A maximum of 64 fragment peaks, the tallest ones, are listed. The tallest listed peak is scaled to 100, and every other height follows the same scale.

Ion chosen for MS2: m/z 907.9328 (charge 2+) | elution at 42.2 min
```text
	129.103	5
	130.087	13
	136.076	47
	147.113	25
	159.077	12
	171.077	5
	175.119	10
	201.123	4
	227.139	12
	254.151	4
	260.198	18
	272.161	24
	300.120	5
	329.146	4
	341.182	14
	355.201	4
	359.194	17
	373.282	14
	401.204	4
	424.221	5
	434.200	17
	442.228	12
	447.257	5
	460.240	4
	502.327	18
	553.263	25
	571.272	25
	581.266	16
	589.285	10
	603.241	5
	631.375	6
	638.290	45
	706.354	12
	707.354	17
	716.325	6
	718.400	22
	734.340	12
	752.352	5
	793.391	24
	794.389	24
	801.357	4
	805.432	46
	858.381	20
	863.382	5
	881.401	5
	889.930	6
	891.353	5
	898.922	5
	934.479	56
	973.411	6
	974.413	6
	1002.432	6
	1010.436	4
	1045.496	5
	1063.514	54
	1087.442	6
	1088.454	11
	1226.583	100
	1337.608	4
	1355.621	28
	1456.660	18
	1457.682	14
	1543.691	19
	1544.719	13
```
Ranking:
#1 TGLSTEYEESSEQ[Deamidated]LIK [firm]
Theoretical neutral mass: 1813.8469 Da; Error: +2.3 ppm; From protein: Leucine-rich repeat- and IQ domain-containing protein 1 (LRRIQ1, Q96JM4); Residues: 97-112; Observed mass: 1813.851 Da
Marked peaks: 129.103 y1-H2O; 130.087 y1-NH3; 136.076 immonium Y; 147.113 y1; 159.077 b2; 201.123 internal-LS; 254.151 b3-H2O; 260.198 y2; 272.161 b3; 341.182 b4-H2O; 359.194 b4; 373.282 y3; 442.228 b5-H2O; 460.240 b5; 502.327 y4; 571.272 b6-H2O; 589.285 b6; 631.375 y5; 718.400 y6; 734.340 b7-H2O; 752.352 b7; 805.432 y7; 863.382 b8-H2O; 881.401 b8; 898.922 prec-H2O²⁺; 934.479 y8; 1010.436 b9; 1045.496 y9-H2O; 1063.514 y9; 1226.583 y10; 1337.608 y11-H2O; 1355.621 y11; 1456.660 y12; 1543.691 y13

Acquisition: The sample originates from Homo sapiens. Protein digestion was performed with trypsin. Which fragmentation method? HCD.